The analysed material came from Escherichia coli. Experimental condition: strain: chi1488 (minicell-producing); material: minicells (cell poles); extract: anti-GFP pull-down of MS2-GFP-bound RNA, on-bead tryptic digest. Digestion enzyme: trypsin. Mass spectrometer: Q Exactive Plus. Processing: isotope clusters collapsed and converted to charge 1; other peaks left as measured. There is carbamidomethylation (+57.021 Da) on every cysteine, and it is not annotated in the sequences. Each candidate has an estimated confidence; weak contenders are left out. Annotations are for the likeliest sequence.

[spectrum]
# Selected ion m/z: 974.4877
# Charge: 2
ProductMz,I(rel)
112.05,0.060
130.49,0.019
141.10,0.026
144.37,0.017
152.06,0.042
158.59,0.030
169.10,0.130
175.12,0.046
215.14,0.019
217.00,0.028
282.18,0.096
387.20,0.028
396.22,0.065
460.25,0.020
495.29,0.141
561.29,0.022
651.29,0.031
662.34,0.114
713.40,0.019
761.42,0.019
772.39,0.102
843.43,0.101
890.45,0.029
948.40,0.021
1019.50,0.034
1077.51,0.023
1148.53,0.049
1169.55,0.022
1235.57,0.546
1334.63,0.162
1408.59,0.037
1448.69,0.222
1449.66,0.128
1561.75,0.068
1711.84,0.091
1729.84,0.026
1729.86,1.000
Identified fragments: 175.12 y1, 460.25 y4, 561.29 y5, 662.34 y6, 761.42 y7, 890.45 y8, 1019.50 y9, 1148.53 y10, 1235.57 y11, 1334.63 y12, 1448.69 y13, 1561.75 y14, 1729.86 y16, 387.20 b4, 713.40 b7, 772.39 y14-18^2, 1711.84 y16-18, 1169.55 b11-18, 141.10 internal-AP-28, 169.10 internal-AP, 282.18 internal-PAL, 396.22 internal-PALN, 495.29 internal-PALNV
Peptide call: FAPALNVSEEEVTTGLDR
Posterior probability: 0.99
Other candidates: -
Modifications: none | Formula: C84H134N22O31 | Error: +1.2 ppm | Matched intensity: 84% | Bonds covered: 13 of 17 | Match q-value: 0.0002 | Source protein: Succinylornithine transaminase (astC, Q8X598) | Protein's organism: Escherichia coli | Stretches of unproven order: F1-A2, P3-A4, G15-D17